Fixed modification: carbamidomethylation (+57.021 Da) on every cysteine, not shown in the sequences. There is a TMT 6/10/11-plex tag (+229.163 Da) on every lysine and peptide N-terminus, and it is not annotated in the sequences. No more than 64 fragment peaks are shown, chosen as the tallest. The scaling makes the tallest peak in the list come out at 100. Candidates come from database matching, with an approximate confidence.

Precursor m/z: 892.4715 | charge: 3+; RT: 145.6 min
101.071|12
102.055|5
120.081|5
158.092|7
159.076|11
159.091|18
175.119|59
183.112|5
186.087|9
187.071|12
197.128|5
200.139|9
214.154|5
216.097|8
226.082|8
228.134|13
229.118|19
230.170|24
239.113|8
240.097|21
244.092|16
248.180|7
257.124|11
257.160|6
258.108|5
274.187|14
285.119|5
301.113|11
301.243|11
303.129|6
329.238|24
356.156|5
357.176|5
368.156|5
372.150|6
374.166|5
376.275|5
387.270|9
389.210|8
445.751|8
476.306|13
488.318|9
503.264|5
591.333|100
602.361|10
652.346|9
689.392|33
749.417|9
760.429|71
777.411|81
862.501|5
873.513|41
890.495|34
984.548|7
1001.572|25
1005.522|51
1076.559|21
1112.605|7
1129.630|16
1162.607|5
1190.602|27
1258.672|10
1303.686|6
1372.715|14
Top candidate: VFDWIDANLNEQQIASNTLVR (99%)
Modified residues: only the fixed ones | Calculated mass: 2674.3918 Da | Mass error: +0.3 ppm | Explained intensity: 93% | Backbone bonds with an ion: 20 of 20 | Protein match: Eukaryotic translation initiation factor 4 gamma 1 (Eif4g1, Q6NZJ6) | Location: 1460-1480 | Taxon: Mus musculus | Precursor neutral mass: 2674.393 Da
Fragment annotation:
101.071	immonium Q
102.055	immonium E
120.081	immonium F
158.092	y1-NH3
159.076	internal AS
159.091	immonium W
175.119	y1
186.087	internal AN
187.071	internal DA
200.139	internal NL-CO
216.097	internal NT
226.082	internal NE-H2O
228.134	internal NL
229.118	internal ID
230.170	tag ion
240.097	internal EQ-H2O
244.092	internal NE
257.124	internal QQ
257.160	y2-NH3
258.108	internal EQ
274.187	y2
285.119	internal SNT-H2O
301.113	internal DAN
301.243	a1
303.129	internal SNT
329.238	b1
357.176	internal LNE
372.150	internal NEQ
374.166	internal ASNT
387.270	y3
476.306	b2
488.318	y4
591.333	b3
602.361	y5
689.392	y6
749.417	a4
760.429	y7
777.411	b4
862.501	a5
873.513	y8
890.495	b5
984.548	y9-NH3
1001.572	y9
1005.522	b6
1076.559	b7
1112.605	y10-NH3
1129.630	y10
1162.607	a8
1190.602	b8
1258.672	y11
1303.686	b9
1372.715	y12

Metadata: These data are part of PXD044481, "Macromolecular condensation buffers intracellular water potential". The biological source of the sample is Mus musculus. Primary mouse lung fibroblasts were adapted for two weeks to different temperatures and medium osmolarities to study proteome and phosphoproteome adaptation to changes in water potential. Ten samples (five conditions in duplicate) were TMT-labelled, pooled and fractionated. Digested with trypsin. Measured on Q Exactive (HCD).